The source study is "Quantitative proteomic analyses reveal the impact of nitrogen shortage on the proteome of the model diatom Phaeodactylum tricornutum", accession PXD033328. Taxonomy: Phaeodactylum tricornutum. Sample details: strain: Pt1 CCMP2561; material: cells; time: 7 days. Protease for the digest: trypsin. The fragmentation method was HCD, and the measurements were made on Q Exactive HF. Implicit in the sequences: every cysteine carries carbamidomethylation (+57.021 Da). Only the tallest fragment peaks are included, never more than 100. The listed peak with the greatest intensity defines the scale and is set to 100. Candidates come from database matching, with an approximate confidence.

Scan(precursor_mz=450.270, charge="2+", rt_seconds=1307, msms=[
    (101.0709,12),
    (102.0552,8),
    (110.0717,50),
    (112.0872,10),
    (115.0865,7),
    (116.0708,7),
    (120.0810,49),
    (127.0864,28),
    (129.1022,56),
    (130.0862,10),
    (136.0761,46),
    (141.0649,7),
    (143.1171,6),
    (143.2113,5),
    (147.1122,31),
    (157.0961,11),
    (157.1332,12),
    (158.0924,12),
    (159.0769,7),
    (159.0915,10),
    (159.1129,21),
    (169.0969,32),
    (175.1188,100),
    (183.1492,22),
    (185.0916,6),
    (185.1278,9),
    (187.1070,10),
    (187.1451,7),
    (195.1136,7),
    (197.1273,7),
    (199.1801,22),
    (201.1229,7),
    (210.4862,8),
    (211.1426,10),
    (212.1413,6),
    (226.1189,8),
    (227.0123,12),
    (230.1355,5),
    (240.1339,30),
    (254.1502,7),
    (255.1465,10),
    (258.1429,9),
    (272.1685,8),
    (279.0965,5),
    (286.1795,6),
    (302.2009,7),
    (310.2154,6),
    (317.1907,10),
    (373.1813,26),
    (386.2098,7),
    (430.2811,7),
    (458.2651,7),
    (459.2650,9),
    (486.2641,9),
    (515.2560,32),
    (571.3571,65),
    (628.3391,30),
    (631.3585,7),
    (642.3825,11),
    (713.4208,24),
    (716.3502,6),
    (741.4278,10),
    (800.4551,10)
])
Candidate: VSAAPLVSR - 99%
Theoretical neutral mass: 898.5236 Da
Intensity explained: 33%
Bonds covered: 5 of 8
Organism: Phaeodactylum tricornutum
Neutral mass: 898.525 Da
Stretches of unproven order: P5-S8
Explained peaks: immonium R-NH3 = 112.0872, y1-NH3 = 158.0924, a2 = 159.1129, b2-H2O = 169.0969, y1 = 175.1188, b2 = 187.1070, b3-H2O = 240.1339, b3 = 258.1429, y5++ = 286.1795, y5 = 571.3571, y6 = 642.3825, y7 = 713.4208, y8 = 800.4551